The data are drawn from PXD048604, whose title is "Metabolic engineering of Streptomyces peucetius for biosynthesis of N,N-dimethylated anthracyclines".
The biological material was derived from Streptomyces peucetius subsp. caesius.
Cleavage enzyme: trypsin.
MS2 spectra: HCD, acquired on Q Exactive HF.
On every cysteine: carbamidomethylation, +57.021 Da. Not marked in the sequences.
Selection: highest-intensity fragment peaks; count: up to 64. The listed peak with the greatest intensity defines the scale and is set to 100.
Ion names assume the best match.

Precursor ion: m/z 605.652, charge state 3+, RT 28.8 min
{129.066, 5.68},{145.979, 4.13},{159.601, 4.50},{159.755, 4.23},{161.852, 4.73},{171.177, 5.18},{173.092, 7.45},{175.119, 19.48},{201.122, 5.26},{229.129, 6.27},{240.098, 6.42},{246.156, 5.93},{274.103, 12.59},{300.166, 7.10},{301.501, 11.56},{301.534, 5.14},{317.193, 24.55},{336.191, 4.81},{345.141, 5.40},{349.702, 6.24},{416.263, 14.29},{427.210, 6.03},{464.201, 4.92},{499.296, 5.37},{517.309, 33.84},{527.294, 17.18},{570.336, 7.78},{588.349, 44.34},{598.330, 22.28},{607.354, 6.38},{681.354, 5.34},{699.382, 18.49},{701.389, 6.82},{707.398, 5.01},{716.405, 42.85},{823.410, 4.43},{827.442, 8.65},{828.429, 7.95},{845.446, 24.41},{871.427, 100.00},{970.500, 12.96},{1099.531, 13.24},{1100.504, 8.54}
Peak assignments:
173.092 → int AT
175.119 → y1
201.122 → int TV
229.129 → y2-17
246.156 → y2
274.103 → int TGD
300.166 → y3-17
317.193 → y3
345.141 → int ATGD
349.702 → y7-18^2
416.263 → y4
427.210 → b9-18^2
499.296 → y5-18
517.309 → y5
527.294 → b5
570.336 → y6-18
588.349 → y6
598.330 → b6
699.382 → b7
716.405 → y7
827.442 → y8-18
828.429 → y8-17
845.446 → y8
871.427 → b9
970.500 → b10
1099.531 → b11
Proposed peptide: AREAVATGDVEQATVAAR, probability 99%
Theoretical neutral mass: 1813.9282 Da; Bonds covered: 12 of 17; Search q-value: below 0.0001; Organism: Streptomyces peucetius; Stretches of unproven order: A1-V5, G8-D9